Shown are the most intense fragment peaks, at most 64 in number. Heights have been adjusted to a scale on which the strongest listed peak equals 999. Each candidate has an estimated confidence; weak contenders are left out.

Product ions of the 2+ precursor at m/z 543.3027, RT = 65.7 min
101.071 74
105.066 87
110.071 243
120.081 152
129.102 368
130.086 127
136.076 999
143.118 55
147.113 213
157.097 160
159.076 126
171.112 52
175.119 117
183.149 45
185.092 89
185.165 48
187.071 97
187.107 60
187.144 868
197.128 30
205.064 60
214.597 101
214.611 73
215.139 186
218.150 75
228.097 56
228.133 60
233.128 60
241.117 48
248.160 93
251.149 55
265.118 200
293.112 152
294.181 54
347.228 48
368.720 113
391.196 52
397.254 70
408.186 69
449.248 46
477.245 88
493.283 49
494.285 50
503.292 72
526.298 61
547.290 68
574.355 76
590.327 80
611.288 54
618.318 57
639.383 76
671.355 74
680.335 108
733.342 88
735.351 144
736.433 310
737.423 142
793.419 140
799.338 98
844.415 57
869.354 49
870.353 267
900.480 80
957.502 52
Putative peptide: VSYPIEHIK, high, 99%
Mods: none
Error: -0.8 ppm
Matched intensity: 35%
Bonds covered: 6 of 8
Precursor neutral mass: 1084.591 Da
Order taken from the database: V1-S2, H7-I8
Peak identities: 110.07 = Imm-H, 129.10 = y1-H2O, 130.09 = y1-NH3, 136.08 = Imm-Y, 147.11 = y1, 187.11 = b2, 368.72 = y6^2, 397.25 = y3, 477.25 = internal-PIEH, 526.30 = y4, 590.33 = internal-PIEHI, 639.38 = y5, 736.43 = y6

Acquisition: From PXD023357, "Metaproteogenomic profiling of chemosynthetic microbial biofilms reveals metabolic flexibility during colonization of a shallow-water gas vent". Recorded for this sample: organism: microbial mat metagenome (Epsilon- and Gammaproteobacteria); material: filamentous microbial biofilm; setting: shallow-water marine gas vent, about 3 m depth; extract: total protein, Laemmli buffer and urea, in-gel trypsin digest; method: label-free nanoLC-MS/MS, C18, Q Exactive HF, data-dependent acquisition. Proteins were subjected to digestion with trypsin.